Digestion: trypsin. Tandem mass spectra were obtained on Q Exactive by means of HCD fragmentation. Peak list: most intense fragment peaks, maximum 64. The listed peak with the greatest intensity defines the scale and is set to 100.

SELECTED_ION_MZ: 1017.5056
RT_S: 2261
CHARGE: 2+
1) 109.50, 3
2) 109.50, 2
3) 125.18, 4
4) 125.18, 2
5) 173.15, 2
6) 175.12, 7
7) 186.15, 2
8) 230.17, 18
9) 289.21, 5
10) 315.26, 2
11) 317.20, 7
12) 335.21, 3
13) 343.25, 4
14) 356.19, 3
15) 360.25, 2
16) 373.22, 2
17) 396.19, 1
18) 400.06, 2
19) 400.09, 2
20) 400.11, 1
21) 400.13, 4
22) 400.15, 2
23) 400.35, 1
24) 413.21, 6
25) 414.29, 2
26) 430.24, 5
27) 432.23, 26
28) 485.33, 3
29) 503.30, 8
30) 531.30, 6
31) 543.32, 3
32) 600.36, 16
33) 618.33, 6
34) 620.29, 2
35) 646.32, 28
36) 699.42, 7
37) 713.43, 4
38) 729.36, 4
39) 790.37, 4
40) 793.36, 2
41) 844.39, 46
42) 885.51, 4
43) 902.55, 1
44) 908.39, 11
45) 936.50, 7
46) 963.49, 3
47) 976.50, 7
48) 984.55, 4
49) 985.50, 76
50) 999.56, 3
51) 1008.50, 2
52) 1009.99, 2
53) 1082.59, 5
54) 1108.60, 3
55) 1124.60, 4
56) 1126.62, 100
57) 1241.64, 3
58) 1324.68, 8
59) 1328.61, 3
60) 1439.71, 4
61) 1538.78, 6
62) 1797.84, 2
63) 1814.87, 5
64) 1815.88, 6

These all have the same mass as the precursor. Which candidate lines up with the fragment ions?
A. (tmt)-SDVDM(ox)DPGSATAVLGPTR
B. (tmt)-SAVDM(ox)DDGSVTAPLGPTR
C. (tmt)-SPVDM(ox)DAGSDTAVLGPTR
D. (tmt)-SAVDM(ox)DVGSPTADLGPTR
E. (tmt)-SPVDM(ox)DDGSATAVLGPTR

Choice A ((tmt)-SDVDM(ox)DPGSATAVLGPTR). Matching the b and y ions to the spectrum gives 14 for A, 5 for B, 6 for C, 5 for D and 7 for E.

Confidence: very strong
Assigned peaks: y12 = 1126.62 | precursor-CH4SO(2+) = 985.50 | b6-CH4SO = 844.39 | b4 = 646.32 | b2 = 432.23 | cleaved tag = 230.17 | b6 = 908.39 | y14-CH4SO = 1324.68 | a3 = 503.30 | b1 = 317.20 | y1 = 175.12 | a4 = 618.33 | b3 = 531.30 | y16-CH4SO = 1538.78 | y4-NH3 = 413.21 | a1 = 289.21 | y4 = 430.24 | b5-CH4SO = 729.36 | y7 = 713.43 | y9 = 885.51 | y15-CH4SO = 1439.71 | y13 = 1241.64 | b12-CH4SO = 1328.61 | y5 = 543.32 | y3-NH3 = 356.19 | y12-H2O = 1108.60 | y3 = 373.22 | b5 = 793.36 | precursor-H2O(2+) = 1008.50